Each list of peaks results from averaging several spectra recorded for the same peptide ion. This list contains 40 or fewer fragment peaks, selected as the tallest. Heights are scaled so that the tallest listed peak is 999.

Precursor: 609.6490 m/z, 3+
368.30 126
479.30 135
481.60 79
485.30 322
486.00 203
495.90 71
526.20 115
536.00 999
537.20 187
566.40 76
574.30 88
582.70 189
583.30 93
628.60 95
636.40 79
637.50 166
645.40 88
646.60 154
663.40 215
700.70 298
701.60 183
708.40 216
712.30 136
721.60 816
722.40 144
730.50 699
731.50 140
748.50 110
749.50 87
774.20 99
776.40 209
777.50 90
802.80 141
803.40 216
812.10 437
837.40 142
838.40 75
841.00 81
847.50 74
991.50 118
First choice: GFYPVVIDVETAGFNAK
Probability correct: 0.99
Mods: none
Chemical formula: C86H127N19O25
Monoisotopic mass: 1825.9251 Da
Explained intensity: 52%
Cleavages seen: 9 of 16
Protein match: Ribonuclease T (rnt, P30014)
Protein's organism: Escherichia coli
Fragment matches: 479.30 [y(4)], 708.40 [y(7)], 837.40 [y(8)], 526.20 [y(10)²⁺], 582.70 [y(11)²⁺], 730.50 [y(14)²⁺], 812.10 [y(15)²⁺], 368.30 [b(3)], 663.40 [b(6)], 776.40 [b(7)], 495.90 [b(9)²⁺], 646.60 [b(12)²⁺], 841.00 [b(16)²⁺], 721.60 [y(14)-H2O²⁺], 645.40 [b(6)-H2O], 637.50 [b(12)-H2O²⁺], 748.50 [b(14)²⁺ or a(7)], 777.50 [b(7) iso1], 838.40 [y(8) iso1]

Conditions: The sample derives from Escherichia coli. Fragmentation method: CID. MS2 resolution: low (0.5 m/z tolerance).